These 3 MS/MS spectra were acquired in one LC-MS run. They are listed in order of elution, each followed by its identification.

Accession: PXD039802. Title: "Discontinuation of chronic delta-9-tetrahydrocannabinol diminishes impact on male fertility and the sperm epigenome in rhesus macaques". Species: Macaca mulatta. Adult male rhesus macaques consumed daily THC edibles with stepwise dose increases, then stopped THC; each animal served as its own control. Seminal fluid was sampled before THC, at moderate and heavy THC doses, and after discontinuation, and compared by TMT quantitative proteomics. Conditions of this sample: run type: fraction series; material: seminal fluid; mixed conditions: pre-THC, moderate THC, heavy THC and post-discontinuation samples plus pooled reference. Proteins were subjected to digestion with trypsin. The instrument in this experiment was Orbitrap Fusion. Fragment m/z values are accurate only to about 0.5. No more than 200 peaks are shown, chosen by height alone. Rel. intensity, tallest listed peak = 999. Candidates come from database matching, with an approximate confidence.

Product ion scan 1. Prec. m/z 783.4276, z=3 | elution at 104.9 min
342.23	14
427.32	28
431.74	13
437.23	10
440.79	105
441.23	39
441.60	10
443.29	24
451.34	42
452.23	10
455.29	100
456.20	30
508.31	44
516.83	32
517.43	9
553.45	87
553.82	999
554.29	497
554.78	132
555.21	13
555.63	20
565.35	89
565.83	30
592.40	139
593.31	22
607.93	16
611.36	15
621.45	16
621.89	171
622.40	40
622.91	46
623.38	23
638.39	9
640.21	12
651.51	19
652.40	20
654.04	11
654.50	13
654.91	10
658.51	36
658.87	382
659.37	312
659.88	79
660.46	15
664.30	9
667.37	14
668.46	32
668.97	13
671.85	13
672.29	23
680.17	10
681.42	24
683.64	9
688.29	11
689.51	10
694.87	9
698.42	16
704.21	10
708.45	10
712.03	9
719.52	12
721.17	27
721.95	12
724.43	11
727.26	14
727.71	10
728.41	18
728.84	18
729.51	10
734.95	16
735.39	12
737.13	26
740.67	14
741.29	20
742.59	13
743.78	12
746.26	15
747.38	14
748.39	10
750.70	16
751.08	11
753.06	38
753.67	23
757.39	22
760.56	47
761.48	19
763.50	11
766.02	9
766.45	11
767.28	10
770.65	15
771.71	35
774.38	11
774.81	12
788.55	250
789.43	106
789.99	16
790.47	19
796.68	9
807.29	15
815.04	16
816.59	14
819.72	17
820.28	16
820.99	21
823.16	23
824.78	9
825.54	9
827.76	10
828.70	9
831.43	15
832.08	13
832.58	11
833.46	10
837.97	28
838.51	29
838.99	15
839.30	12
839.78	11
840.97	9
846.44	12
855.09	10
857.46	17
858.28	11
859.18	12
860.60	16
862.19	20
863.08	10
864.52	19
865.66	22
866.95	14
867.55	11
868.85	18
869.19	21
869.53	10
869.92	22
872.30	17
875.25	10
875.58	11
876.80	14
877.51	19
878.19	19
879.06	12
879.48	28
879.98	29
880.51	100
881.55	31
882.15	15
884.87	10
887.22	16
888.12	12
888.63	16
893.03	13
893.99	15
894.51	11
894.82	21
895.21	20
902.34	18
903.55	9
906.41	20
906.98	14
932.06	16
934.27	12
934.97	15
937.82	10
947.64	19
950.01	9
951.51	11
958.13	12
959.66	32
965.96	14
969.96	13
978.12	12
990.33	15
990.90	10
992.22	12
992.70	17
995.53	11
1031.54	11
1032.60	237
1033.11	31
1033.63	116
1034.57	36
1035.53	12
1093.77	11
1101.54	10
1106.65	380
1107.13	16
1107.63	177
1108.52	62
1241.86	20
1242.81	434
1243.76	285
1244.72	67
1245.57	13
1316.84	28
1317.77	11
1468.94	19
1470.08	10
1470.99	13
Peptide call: [TMTpro]-MGVPVPFPIPEPDGC[Carbamidomethyl]K[TMTpro] - 90%
Modified residues: a TMTpro tag on the N-terminus, carbamidomethylation on C15 and a TMTpro tag on K16 | Precursor mass error: +1.9 ppm
Peak identities: 440.79 is y5++, 451.34 is y1, 452.23 is y1 iso1, 553.82 is y7++, 565.35 is b8++, 592.40 is b3, 593.31 is b3 iso1, 621.89 is b9++, 658.87 is y9++, 668.46 is y3, 760.56 is a5, 788.55 is b5, 789.43 is b5 iso1, 880.51 is y5, 881.55 is y5 iso1, 1032.60 is b7, 1106.65 is y7, 1242.81 is b9, 1243.76 is b9 iso1, 1316.84 is y9, 1317.77 is y9 iso1

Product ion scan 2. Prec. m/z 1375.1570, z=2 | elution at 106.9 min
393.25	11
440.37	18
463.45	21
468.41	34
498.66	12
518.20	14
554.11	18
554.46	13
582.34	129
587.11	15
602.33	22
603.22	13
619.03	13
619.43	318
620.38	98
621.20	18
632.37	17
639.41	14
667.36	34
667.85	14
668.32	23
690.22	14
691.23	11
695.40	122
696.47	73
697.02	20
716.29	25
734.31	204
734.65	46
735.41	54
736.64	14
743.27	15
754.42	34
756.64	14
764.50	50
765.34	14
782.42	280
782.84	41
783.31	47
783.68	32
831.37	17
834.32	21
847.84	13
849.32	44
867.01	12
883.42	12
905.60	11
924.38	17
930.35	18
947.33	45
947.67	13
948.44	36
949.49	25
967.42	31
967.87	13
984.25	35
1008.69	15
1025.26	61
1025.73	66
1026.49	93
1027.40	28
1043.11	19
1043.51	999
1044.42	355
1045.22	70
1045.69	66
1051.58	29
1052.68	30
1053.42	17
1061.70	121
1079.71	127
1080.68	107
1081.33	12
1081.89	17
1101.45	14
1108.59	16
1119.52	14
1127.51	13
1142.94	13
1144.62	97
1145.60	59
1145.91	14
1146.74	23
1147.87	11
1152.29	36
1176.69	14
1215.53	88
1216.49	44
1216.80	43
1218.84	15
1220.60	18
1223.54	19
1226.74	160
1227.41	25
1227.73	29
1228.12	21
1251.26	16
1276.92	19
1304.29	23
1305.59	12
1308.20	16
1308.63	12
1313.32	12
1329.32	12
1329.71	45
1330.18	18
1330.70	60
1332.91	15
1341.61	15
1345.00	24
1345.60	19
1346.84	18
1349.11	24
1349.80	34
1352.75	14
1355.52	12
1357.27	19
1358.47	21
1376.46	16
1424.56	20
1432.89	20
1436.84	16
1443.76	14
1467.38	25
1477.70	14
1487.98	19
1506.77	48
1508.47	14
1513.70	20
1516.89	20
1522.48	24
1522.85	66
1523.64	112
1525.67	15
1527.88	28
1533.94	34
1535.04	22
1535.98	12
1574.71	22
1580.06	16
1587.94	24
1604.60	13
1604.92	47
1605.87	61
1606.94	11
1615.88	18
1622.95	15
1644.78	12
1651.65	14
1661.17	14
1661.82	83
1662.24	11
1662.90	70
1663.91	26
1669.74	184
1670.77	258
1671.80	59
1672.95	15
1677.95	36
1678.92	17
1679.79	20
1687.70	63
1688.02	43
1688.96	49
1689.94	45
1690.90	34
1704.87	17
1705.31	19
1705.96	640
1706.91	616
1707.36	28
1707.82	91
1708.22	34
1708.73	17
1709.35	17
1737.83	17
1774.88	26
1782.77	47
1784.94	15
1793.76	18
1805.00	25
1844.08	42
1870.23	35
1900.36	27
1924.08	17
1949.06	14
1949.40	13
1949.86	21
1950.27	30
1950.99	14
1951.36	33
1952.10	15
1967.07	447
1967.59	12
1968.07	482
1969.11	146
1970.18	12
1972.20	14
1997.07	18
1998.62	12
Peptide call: [TMTpro]-YNLSPSIFFC[Carbamidomethyl]ATPPDDGNLC[Carbamidomethyl]R isolated at M+1 - 98%
Modified residues: a TMTpro tag on the N-terminus, carbamidomethylation on C10 and carbamidomethylation on C20 | From protein: Sorbitol dehydrogenase (SORD, F6XVN0)
Peak identities: 468.41 is b1, 582.34 is b2, 602.33 is y5-NH3, 619.43 is y5, 620.38 is y5 iso1, 667.36 is a3, 695.40 is b3, 716.29 is y6-H2O, 734.31 is y6, 754.42 is a4, 764.50 is b4-H2O, 765.34 is b4-H2O iso1, 782.42 is b4, 849.32 is y7, 1026.49 is y9-NH3, 1027.40 is y9-NH3 iso1, 1043.51 is y9, 1044.42 is y9 iso1, 1051.58 is a7, 1061.70 is b7-H2O, 1079.71 is b7, 1080.68 is b7 iso1, 1144.62 is y10, 1145.60 is y10 iso1, 1215.53 is y11, 1216.49 is y11 iso1, 1226.74 is b8, 1533.94 is b10, 1535.04 is b10 iso1, 1587.94 is b11-NH3, 1604.92 is b11, 1669.74 is y14, 1677.95 is a12, 1688.02 is b12-H2O, 1688.96 is b12-NH3, 1689.94 is b12-NH3 iso1, 1705.96 is b12, 1706.91 is b12 iso1, 1782.77 is y15, 1949.86 is y17-NH3, 1967.07 is y17

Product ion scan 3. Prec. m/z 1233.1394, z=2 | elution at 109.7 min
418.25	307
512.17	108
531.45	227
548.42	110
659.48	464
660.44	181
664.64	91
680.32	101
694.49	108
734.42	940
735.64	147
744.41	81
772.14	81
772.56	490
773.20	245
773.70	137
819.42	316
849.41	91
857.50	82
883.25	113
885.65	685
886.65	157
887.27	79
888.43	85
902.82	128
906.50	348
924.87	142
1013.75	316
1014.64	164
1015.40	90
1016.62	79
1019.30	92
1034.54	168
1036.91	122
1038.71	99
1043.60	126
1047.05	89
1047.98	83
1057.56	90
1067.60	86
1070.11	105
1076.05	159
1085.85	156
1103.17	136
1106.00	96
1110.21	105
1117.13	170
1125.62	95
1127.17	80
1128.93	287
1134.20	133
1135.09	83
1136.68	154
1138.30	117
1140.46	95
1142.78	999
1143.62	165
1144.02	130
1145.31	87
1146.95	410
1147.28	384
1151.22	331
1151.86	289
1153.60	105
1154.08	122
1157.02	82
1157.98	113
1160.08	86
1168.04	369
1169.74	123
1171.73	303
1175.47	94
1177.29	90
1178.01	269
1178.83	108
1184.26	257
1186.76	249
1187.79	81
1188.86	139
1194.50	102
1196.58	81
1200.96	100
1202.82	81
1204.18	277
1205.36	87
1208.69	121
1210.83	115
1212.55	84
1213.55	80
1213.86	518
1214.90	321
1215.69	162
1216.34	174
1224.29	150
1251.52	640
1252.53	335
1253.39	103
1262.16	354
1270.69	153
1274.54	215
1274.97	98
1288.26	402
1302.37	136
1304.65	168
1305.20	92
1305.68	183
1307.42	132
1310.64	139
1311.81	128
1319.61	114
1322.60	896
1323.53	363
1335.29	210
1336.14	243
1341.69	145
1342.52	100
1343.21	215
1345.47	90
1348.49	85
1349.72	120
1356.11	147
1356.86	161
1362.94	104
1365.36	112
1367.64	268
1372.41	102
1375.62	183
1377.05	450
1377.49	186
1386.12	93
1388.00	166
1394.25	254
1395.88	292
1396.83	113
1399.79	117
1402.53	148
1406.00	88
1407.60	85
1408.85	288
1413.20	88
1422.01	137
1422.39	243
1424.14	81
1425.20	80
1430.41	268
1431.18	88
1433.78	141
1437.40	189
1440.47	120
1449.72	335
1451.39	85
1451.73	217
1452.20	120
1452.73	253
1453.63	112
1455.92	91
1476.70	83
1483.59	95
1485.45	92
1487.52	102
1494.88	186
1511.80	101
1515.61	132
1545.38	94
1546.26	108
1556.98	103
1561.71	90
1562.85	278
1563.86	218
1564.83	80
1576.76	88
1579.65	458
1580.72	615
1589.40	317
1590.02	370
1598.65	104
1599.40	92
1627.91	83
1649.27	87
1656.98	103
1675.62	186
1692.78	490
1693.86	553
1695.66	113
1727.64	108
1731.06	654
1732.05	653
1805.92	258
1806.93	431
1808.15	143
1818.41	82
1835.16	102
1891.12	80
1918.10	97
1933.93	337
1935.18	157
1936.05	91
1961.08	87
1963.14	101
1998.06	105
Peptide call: [TMTpro]-LLQLLQEAGC[Carbamidomethyl]QGDC[Carbamidomethyl]AGALSR isolated at M+1 - 99%
Modified residues: a TMTpro tag on the N-terminus, carbamidomethylation on C10 and carbamidomethylation on C14
Peak identities: 418.25 is b1, 531.45 is b2, 659.48 is b3, 660.44 is b3 iso1, 734.42 is y7, 772.56 is b4, 849.41 is y8, 885.65 is b5, 886.65 is b5 iso1, 888.43 is y9-H2O, 906.50 is y9, 1013.75 is b6, 1014.64 is b6 iso1, 1034.54 is y10, 1142.78 is b7, 1143.62 is b7 iso1, 1194.50 is y11, 1213.86 is b8, 1214.90 is b8 iso1, 1251.52 is y12, 1252.53 is y12 iso1, 1322.60 is y13, 1323.53 is y13 iso1, 1451.73 is y14, 1561.71 is y15-H2O, 1579.65 is y15, 1692.78 is y16, 1693.86 is y16 iso1, 1731.06 is b13, 1732.05 is b13 iso1, 1805.92 is y17, 1891.12 is b14, 1933.93 is y18